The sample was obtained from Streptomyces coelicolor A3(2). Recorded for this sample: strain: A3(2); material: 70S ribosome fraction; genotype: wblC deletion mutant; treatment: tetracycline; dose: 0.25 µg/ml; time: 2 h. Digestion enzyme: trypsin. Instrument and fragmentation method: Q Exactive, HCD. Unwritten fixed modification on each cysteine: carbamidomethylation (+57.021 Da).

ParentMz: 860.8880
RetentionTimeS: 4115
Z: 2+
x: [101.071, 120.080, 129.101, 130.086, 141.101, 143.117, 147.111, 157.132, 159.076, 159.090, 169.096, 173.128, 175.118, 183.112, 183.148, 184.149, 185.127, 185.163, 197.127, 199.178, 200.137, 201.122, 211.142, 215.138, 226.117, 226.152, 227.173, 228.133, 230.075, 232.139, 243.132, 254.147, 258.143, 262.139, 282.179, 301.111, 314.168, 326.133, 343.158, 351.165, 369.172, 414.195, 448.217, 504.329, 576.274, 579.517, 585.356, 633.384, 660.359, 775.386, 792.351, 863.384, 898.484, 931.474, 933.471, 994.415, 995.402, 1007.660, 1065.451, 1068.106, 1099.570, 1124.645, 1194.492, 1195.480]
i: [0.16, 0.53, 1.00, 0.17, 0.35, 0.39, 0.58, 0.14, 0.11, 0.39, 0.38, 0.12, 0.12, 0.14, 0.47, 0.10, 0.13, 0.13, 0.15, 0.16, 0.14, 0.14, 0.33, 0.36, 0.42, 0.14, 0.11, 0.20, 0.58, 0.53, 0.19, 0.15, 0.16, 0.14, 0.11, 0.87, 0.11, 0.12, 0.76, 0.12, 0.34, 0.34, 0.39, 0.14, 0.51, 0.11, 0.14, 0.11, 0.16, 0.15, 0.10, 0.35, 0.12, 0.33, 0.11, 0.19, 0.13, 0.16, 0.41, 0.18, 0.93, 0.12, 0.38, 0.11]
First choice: INDALEAMATDGAWDK
Assignment confidence: 0.99
Formula: C73H113N19O27S
Calculated monoisotopic mass: 1719.7774 Da
Error: -9.3 ppm
Explained intensity: 41%
Bond coverage: 12 of 15
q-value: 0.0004
Protein: Glutamate binding protein (gluB, O50494)
Protein positions: 239-254
Observed mass: 1719.761 Da
Order not shown by the fragments: I1-N2, T10-D11, G12-A13
Peak labels: y1 147.111; y2 262.139; y3 448.217; y5 576.274; y7 792.351; y8 863.384; y9 994.415; y10 1065.451; y11 1194.492; b2 228.133; b3 343.158; b4 414.195; y1-H2O 129.101; y1-NH3 130.086; b3-NH3 326.133; a2 200.137; int NDA 301.111; int ALE 314.168; imm(W) 159.090